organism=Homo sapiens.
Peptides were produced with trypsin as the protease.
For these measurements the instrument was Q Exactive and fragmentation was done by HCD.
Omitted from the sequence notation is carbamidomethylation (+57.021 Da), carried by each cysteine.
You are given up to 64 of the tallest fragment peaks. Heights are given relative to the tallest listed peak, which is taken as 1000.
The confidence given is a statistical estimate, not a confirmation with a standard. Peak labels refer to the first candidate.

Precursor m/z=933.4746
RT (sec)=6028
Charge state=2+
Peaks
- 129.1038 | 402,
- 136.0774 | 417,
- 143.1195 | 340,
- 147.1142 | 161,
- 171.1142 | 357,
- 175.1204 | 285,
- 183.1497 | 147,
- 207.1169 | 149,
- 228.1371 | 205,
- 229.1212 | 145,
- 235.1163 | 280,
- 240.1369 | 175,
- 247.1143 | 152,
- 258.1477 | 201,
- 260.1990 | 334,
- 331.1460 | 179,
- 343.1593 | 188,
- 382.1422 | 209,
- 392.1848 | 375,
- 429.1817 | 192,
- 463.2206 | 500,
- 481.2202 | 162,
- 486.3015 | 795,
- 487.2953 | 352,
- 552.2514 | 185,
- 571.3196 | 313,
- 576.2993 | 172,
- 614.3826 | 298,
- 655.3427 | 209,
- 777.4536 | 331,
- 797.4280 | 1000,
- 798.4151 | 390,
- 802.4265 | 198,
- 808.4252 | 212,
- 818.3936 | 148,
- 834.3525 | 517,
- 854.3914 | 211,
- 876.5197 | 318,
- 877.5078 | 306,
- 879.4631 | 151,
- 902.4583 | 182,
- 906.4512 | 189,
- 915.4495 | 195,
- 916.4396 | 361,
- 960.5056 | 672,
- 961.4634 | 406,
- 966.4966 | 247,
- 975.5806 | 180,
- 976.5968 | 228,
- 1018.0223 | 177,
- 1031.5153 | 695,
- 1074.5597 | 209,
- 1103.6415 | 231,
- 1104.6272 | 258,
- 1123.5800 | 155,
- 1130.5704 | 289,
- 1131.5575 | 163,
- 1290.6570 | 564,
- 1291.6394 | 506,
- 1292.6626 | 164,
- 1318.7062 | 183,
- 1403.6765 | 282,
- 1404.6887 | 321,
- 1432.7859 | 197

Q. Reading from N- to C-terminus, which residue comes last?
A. Residue: arginine (R).

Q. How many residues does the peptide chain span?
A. Residues: 16.

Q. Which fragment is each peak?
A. y1 +R = 175.1204, y5 = 571.3196, y7 +PE = 797.4280, y9 +AY = 1031.5153, y10 +V = 1130.5704, y12 +LC = 1403.6765, b2 +DI = 229.1212, b3 +Y = 392.1848, b4 +A = 463.2206, b5 +L = 576.2993, b8 +CVA = 906.4512, int CVA = 331.1460, Imm-Y = 136.0774, y12 13C = 1404.6887

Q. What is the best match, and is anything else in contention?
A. DIYALCVAYPEPLGER
Confidence in the match: 99%

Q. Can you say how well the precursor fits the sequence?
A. The calculated m/z is 933.4587, so the error is +17.0 ppm.

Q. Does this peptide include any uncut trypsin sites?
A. No, none.